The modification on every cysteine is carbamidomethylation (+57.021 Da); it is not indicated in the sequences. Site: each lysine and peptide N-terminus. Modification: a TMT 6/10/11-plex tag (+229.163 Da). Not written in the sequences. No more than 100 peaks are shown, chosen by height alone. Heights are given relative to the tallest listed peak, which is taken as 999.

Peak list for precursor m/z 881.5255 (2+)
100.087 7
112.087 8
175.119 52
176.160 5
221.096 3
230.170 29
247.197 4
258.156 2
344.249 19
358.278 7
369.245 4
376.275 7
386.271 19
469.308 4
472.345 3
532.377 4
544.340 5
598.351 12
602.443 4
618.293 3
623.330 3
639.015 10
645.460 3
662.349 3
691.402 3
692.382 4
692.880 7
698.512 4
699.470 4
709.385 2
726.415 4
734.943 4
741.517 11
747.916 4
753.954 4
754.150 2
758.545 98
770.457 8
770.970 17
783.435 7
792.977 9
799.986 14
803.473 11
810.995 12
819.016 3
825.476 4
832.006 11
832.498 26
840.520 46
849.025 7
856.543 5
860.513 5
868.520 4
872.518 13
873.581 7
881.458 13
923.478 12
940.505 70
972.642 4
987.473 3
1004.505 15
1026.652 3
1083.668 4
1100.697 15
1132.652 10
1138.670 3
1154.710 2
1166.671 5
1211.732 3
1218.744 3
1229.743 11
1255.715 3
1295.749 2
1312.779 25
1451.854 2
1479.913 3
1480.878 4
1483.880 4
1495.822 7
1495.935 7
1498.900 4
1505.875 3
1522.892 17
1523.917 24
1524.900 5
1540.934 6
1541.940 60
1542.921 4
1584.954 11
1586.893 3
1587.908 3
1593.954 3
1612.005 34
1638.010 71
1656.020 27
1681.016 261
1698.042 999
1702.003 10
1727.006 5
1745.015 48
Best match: RM[Oxidation]EQVDLIKR
Posterior probability: 0.90
Mass error: +1.6 ppm | Bond coverage: 8 of 9 | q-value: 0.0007 | Source protein: HTH-type transcriptional regulator MgrA (mgrA, P0C1S0) | Protein's organism: Staphylococcus aureus | Observed mass: 1761.036 Da
Peak labels:
immonium R-NH3: 112.087
y1+: 175.119
whole tag: 230.170
a1+: 358.278
b1+: 386.271
b2-CH4SO+: 469.308
y2+: 532.377
b3-CH4SO+: 598.351
y3+: 645.460
b3+: 662.349
b4-CH4SO+: 726.415
y4-NH3+: 741.517
y4+: 758.545
b5-CH4SO+: 825.476
y5-NH3+: 856.543
p-H2O++: 872.518
b6-CH4SO+: 940.505
y6+: 972.642
b6-NH3+: 987.473
b6+: 1004.505
y7-NH3+: 1083.668
y7+: 1100.697
b8-CH4SO+: 1166.671
y8-H2O+: 1211.732
y8+: 1229.743
y9-CH4SO+: 1312.779

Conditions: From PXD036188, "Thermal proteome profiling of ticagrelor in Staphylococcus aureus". Organism(s): Staphylococcus aureus. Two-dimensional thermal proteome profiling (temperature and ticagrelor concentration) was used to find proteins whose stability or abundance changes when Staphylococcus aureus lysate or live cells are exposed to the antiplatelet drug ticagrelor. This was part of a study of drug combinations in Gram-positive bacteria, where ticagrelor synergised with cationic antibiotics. Experimental condition: tmt mix: ticagrelor doses and temperatures (2D thermal proteome profiling). Digest: trypsin. The mass spectrometer was Q Exactive.